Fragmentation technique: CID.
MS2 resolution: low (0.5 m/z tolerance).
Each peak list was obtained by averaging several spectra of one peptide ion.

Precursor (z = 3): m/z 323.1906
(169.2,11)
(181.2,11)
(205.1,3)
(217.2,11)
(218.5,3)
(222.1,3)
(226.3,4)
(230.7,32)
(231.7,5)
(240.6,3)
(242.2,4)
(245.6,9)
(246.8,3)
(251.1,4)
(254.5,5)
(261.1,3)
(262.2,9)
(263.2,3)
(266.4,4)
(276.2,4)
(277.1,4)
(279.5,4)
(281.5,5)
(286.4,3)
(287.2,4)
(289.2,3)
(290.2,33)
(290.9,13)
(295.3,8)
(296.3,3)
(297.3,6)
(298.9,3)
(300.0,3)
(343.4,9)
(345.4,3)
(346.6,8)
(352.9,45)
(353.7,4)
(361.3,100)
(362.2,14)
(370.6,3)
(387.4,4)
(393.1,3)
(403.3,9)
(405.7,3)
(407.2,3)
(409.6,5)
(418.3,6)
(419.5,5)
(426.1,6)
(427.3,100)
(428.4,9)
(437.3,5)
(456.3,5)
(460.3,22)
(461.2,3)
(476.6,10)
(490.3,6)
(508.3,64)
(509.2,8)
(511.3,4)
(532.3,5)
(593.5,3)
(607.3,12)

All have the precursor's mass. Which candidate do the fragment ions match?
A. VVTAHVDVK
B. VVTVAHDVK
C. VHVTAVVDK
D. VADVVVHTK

Best fit: C

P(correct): 85%
Matched peaks: {"y2": 262.2, "y3": 361.3, "y3++": 181.2, "y4": 460.3, "y4++": 230.7, "y8+++": 290.2, "b4": 437.3, "b5": 508.3, "b6": 607.3, "b5-H2O++": 245.6, "b6-H2O++": 295.3, "y3 isotope": 362.2, "y4 isotope": 461.2, "b5 isotope": 509.2}